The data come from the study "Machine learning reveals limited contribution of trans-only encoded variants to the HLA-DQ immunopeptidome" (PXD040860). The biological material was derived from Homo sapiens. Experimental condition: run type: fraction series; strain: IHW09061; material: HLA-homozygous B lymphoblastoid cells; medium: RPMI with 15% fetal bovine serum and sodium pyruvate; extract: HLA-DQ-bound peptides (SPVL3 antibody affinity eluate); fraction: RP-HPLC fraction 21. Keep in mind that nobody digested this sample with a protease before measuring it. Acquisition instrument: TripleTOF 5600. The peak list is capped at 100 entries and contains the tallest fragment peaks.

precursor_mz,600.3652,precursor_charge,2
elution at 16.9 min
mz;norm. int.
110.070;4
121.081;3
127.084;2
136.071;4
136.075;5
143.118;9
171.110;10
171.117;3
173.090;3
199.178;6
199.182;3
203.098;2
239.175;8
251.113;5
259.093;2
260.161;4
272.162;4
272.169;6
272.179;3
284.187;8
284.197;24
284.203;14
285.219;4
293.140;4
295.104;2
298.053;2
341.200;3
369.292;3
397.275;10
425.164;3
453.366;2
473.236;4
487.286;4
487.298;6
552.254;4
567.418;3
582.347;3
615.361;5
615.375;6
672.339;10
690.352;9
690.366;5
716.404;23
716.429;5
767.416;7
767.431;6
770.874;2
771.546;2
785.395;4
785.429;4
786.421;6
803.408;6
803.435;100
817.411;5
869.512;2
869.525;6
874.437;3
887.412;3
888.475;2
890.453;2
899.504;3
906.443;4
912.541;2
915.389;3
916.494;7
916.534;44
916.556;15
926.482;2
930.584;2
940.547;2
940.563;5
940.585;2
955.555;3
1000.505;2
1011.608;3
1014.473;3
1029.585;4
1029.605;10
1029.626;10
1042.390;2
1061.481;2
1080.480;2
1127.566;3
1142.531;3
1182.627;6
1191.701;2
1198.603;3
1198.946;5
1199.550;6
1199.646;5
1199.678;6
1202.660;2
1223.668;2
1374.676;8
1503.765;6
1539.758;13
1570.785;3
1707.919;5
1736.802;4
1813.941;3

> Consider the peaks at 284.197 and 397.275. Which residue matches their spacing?
Taking the difference yields 113.078, in agreement with leucine or isoleucine (L/I), residue mass 113.084.

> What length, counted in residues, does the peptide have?
Residue count: 11.

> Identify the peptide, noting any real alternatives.
1. GILISTQRAQL (99%)

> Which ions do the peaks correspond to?
y2 260.161
y4 487.298
y5 615.361
y6 716.404
y7 803.435
y8 916.534
y9 1029.605
b2 171.110
b3 284.197
b4 397.275
b8 869.525
b9 940.563
y7-H2O 785.429
y7-NH3 786.421
y8-NH3 899.504
y9-H2O 1011.608
a2 143.118
a4 369.292

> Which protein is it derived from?
Leukocyte antigen CD37 (CD37, P11049), residues 105 to 115.

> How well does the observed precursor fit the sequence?
The deviation from the calculated m/z of 600.3590 is +10.4 ppm.